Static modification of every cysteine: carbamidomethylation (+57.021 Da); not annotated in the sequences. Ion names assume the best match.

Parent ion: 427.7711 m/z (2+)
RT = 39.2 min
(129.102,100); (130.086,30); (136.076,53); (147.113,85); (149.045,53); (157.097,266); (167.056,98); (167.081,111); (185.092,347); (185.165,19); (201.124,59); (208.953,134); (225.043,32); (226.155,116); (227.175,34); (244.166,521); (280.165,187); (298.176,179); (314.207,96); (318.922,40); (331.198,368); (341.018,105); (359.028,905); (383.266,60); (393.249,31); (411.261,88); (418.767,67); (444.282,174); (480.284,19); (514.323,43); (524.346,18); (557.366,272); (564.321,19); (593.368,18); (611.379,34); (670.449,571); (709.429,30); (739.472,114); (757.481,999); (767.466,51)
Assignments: [(147.113, "y1 +K"), (244.166, "y2 +P"), (331.198, "y3 +S"), (444.282, "y4 +L"), (557.366, "y5 +L"), (670.449, "y6 +L"), (757.481, "y7 +S"), (185.092, "b2 +PS"), (298.176, "b3 +L"), (411.261, "b4 +L"), (524.346, "b5 +L"), (611.379, "b6 +S"), (129.102, "y1-H2O"), (130.086, "y1-NH3"), (226.155, "y2-H2O"), (739.472, "y7-H2O"), (167.081, "b2-H2O"), (280.165, "b3-H2O"), (393.249, "b4-H2O"), (593.368, "b6-H2O"), (157.097, "a2"), (383.266, "a4"), (418.767, "precursor-H2O++"), (201.124, "internal SL"), (227.175, "internal LL"), (314.207, "internal SLL")]
Leading candidate: PSLLLSPK (prob. 0.99)
Chemical formula: C40H71N9O11
Calculated monoisotopic mass: 853.5273 Da
Cleavages seen: 7 of 7
Protein match: Rho guanine nucleotide exchange factor 25 (ARHGEF25, Q86VW2)
Taxon: Homo sapiens
Stretches of unproven order: none

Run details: This sample is of Homo sapiens origin. The technique used to fragment the peptides was HCD.